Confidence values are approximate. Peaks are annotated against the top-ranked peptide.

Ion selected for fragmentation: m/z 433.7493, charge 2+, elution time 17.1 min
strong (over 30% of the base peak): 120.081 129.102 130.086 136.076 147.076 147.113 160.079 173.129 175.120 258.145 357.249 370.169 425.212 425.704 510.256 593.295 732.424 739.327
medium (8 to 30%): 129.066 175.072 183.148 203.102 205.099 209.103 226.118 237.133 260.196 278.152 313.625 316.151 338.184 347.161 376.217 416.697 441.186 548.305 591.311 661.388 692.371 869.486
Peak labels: 147.113 y1 +K; 260.196 y2 +L; 357.249 y3 +P; 226.118 b2 +PQ; 129.102 y1-H2O; 130.086 y1-NH3; 120.081 immonium F
Best match: PQFHPLK
Reliability: good, 90%
Mods: none
Formula: C42H63N11O9
Precursor error: +3.5 ppm
Bond coverage: 4 of 6
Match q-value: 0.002
Organism: Homo sapiens
Residues the ladder does not order: P1-Q2, F3-H4

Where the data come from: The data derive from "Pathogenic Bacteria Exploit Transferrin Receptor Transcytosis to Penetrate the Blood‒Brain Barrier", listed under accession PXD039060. organism=Homo sapiens. The sample: strain: HBMEC (human brain microvascular endothelial cells). Enzymatic digestion was performed using trypsin. Instrument used: Q Exactive HF. Fragmentation used: HCD.